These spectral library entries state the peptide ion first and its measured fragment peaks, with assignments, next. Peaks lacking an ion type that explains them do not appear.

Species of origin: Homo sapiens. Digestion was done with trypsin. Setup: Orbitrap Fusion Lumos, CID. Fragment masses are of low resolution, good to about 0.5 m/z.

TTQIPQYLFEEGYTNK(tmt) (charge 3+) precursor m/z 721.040
m/z 313.18; abundance 0.06; assignment b3-H2O / m/z 331.11; abundance 0.08; assignment b3 / m/z 376.24; abundance 0.17; assignment y1 / m/z 444.21; abundance 0.29; assignment b4 / m/z 490.29; abundance 0.30; assignment y2 / m/z 535.44; abundance 0.12; assignment y7 2+
m/z 591.31; abundance 0.32; assignment y3 / m/z 592.32; abundance 0.11; assignment y3 isotope / m/z 609.09; abundance 0.38; assignment y8 2+ / m/z 641.32; abundance 0.05; assignment a6 / m/z 665.60; abundance 0.14; assignment y9 2+ / m/z 669.42; abundance 0.07; assignment b6
m/z 747.28; abundance 0.12; assignment y10 2+ / m/z 786.04; abundance 0.11; assignment b13 2+ / m/z 811.43; abundance 0.09; assignment y5 / m/z 832.43; abundance 0.07; assignment b7 / m/z 836.19; abundance 0.10; assignment b14 2+ / m/z 859.78; abundance 1.00; assignment y12 2+
m/z 945.44; abundance 0.12; assignment b8
ID confidence: very high, 99%

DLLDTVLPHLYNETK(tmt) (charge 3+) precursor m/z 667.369
m/z 201.10; abundance 0.07; assignment a2 / m/z 229.05; abundance 0.11; assignment b2 / m/z 342.17; abundance 0.09; assignment b3 / m/z 376.31; abundance 0.09; assignment y1 / m/z 457.26; abundance 0.07; assignment b4 / m/z 477.34; abundance 0.13; assignment y2
m/z 540.27; abundance 0.03; assignment b5-H2O / m/z 558.31; abundance 0.17; assignment b5 / m/z 567.38; abundance 0.22; assignment y7 2+ / m/z 591.41; abundance 0.17; assignment y13 3+ / m/z 615.90; abundance 0.87; assignment y8 2+ / m/z 639.31; abundance 0.17; assignment b6-H2O
m/z 640.47; abundance 0.04; assignment b6-H2O isotope / m/z 657.29; abundance 0.15; assignment b6 / m/z 658.28; abundance 0.03; assignment b6 isotope / m/z 672.36; abundance 0.03; assignment y9 2+ / m/z 698.10; abundance 0.03; assignment b12 2+ / m/z 720.41; abundance 0.08; assignment y4
m/z 721.98; abundance 0.49; assignment y10 2+ / m/z 752.40; abundance 0.06; assignment b7-H2O / m/z 762.58; abundance 0.07; assignment b13 2+ / m/z 770.42; abundance 0.21; assignment b7 / m/z 771.44; abundance 0.05; assignment b7 isotope / m/z 772.57; abundance 0.39; assignment y11 2+
m/z 813.03; abundance 0.06; assignment b14 2+ / m/z 821.08; abundance 0.27; assignment y12-H2O 2+ / m/z 830.06; abundance 1.00; assignment y12 2+ / m/z 867.43; abundance 0.03; assignment b8 / m/z 877.54; abundance 0.15; assignment y13-H2O 2+ / m/z 883.43; abundance 0.10; assignment y5
m/z 886.57; abundance 0.40; assignment y13 2+ / m/z 996.56; abundance 0.03; assignment y6
ID confidence: very high, 99%